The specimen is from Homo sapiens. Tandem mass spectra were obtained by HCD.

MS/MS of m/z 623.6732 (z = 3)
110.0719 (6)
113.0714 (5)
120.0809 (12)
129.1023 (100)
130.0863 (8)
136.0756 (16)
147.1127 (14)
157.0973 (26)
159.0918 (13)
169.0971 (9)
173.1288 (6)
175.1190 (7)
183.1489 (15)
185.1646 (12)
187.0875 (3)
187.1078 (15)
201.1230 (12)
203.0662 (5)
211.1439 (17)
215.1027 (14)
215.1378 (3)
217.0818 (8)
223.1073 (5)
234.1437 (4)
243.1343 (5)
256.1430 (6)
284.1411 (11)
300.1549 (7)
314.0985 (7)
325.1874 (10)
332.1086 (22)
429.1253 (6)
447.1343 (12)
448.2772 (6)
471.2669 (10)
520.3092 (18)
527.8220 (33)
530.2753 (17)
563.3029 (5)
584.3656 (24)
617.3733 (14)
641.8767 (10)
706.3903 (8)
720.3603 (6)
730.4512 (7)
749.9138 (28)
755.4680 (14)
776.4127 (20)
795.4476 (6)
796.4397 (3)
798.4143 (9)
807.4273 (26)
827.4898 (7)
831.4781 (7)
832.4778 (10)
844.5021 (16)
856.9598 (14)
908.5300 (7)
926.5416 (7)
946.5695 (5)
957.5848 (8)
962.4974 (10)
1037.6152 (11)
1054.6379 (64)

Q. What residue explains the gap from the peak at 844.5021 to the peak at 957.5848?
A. A residue mass of 113.0841, that of leucine or isoleucine (L/I), matches the observed gap of 113.0827.

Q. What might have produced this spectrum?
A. GVVDSEDIPLNLSRELL (prob. 90%)

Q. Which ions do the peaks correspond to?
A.
617.37	y5
730.45	y6
844.50	y7
957.58	y8
1054.64	y9
527.82	y9²⁺
584.37	y10²⁺
641.88	y11²⁺
706.39	y12²⁺
749.91	y13²⁺
807.43	y14²⁺
856.96	y15²⁺
157.10	b2
1037.62	y9-NH3
798.41	y14-H2O²⁺
129.10	a2
173.13	LS-CO internal
183.15	IP-CO internal
187.11	VD-CO internal
201.12	LS internal
203.07	DS internal
211.14	IP internal
215.10	VD internal
217.08	SE internal
243.13	EL internal
314.10	DSE-H2O internal
325.19	PLN internal
332.11	DSE internal

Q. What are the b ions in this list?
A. b2.

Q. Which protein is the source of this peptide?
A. Heat shock protein 75 kDa, mitochondrial (TRAP1, Q12931), residues 389 to 405.

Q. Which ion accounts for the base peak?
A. The ion a2 gives the peak at m/z 129.1023; it corresponds to the first 2 residues (GV), charge 1+, minus CO.

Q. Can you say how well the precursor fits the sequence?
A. That is an error of +4.6 ppm, since the calculated m/z is 623.6703.